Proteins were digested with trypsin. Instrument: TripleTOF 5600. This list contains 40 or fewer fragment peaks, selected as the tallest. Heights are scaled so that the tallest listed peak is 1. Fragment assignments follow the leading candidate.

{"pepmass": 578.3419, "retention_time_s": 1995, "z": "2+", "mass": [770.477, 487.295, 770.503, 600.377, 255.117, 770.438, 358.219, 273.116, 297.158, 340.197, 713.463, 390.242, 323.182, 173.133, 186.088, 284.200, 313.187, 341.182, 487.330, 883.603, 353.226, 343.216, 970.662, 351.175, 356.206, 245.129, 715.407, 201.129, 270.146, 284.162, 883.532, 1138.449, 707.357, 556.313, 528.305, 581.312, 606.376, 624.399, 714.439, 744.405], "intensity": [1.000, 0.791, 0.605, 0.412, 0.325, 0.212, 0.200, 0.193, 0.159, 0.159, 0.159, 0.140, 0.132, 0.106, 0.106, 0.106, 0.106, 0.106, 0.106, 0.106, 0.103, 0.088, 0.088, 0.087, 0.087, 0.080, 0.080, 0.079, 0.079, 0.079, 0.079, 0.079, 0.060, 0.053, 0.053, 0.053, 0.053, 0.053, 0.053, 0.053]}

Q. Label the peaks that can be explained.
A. y4 (390.242); y5 (487.295); y6 (600.377); y7 (713.463); y8 (770.477); y9 (883.532); b3 (186.088); b4 (273.116); b7 (556.313); y2-NH3 (201.129); b4-H2O (255.117); a4 (245.129); int PAT (270.146); int IGL (284.200); int PATA (341.182)

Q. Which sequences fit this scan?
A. GGASIGLIPATAK, confident, 99%

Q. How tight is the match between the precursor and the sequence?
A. By calculation the m/z is 578.3402, which means an error of +2.9 ppm.

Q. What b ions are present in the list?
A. b3, b4 and b7.

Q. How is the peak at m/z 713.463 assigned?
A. At m/z 713.463: y7, corresponding to the last 7 residues (LIPATAK), charge 1+.

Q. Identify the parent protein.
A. NADH dehydrogenase [ubiquinone] 1 beta subcomplex subunit 7 (LOC100283425, B4FLH6, Zea mays), residues 94 to 106.